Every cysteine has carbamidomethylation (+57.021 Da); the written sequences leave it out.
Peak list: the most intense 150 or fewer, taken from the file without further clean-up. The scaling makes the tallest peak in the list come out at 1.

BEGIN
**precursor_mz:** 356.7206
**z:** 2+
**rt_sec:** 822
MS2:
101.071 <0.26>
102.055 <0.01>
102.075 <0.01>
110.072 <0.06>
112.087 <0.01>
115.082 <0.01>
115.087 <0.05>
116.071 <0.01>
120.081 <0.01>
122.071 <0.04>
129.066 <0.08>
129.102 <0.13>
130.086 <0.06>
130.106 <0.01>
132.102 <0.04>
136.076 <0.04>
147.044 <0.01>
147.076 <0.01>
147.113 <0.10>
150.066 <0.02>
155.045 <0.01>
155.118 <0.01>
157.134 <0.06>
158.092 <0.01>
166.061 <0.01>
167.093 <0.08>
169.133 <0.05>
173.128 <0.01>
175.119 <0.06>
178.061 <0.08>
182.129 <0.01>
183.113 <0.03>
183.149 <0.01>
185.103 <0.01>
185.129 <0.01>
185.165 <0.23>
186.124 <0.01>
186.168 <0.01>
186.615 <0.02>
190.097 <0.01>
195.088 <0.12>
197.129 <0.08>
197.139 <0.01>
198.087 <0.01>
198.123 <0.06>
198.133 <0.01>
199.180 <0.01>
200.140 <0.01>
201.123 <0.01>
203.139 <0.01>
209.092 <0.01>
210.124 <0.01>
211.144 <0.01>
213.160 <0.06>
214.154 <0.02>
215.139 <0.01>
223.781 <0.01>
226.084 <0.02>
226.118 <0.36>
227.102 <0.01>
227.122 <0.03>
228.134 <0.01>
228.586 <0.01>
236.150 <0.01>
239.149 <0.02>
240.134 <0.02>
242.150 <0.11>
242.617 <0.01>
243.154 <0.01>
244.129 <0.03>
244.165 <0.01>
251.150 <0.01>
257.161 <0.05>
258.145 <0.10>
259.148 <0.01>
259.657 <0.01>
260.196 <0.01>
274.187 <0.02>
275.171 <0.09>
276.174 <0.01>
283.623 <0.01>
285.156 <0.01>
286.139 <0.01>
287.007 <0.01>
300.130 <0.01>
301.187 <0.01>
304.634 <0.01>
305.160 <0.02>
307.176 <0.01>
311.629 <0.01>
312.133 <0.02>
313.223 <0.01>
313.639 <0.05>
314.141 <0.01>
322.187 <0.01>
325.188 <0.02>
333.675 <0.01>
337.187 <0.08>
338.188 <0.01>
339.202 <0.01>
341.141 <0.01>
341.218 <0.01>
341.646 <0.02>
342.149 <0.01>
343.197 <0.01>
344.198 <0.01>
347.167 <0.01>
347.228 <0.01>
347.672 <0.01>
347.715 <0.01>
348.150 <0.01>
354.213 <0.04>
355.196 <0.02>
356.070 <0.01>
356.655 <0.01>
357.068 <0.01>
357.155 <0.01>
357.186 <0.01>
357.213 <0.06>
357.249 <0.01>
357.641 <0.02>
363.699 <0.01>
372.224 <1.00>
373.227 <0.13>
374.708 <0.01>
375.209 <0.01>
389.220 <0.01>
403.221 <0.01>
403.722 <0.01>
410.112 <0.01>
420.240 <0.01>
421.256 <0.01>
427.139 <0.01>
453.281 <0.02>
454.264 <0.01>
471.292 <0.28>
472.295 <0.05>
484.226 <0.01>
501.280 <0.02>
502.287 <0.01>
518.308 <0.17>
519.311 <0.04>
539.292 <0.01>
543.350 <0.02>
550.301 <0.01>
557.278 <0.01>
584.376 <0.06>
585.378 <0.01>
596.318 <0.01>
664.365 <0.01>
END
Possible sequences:
* GAIVPQK (0.99)
Elemental formula: C32H57N9O9
Precursor error: -1.8 ppm
Matched intensity: 65%
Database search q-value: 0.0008
Measured neutral mass: 711.427 Da
Ions assigned:
m/z 372.224: y3
m/z 226.118: int. PQ
m/z 471.292: y4
m/z 101.071: a2
m/z 185.165: int. IV-CO
m/z 129.102: y1-H2O
m/z 373.227: y3 iso1
m/z 242.150: b3
m/z 258.145: y2-NH3
m/z 147.113: y1
m/z 275.171: y2
m/z 129.066: b2
m/z 197.129: int. VP
m/z 198.123: int. PQ-CO
m/z 584.376: y5
m/z 130.086: y1-NH3
m/z 213.160: int. IV
m/z 157.134: int. AI-CO
m/z 169.133: int. VP-CO
m/z 257.161: y2-H2O
m/z 472.295: y4 iso1
m/z 354.213: y3-H2O
m/z 227.122: int. PQ iso1
m/z 453.281: y4-H2O
m/z 214.154: a3
m/z 325.188: int. VPQ
m/z 585.378: y5 iso1
m/z 185.129: int. AI
m/z 186.168: int. IV-CO iso1
m/z 236.150: y4(2+)
m/z 259.148: y2-NH3 iso1
m/z 313.223: a4
m/z 341.218: b4
m/z 454.264: y4-NH3
m/z 102.075: a2 iso1
m/z 130.106: y1-H2O iso1
m/z 276.174: y2 iso1
m/z 347.715: parent-H2O(2+)
m/z 243.154: b3 iso1

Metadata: The study asks how loss of mitochondrial tRNA and ribosomal protein genes has reshaped the mitochondrial translation machinery, by comparing proteomes of purified mitochondria, purified chloroplasts and total leaf tissue across flowering plants with different mitochondrial gene content. Two biological replicates were taken per species and sample type. This subset holds the Arabidopsis thaliana purified chloroplast replicates. Sample conditions: organism: Arabidopsis thaliana; strain: Col-0; material: purified chloroplasts from rosette leaves; time: about 9 weeks after sowing; medium: potting mix, short day (10 h light); extract: PreOmics iST lysis, S-trap tryptic digest. The peptides result from digestion with trypsin. For these measurements the instrument was Q Exactive HF and fragmentation was done by HCD.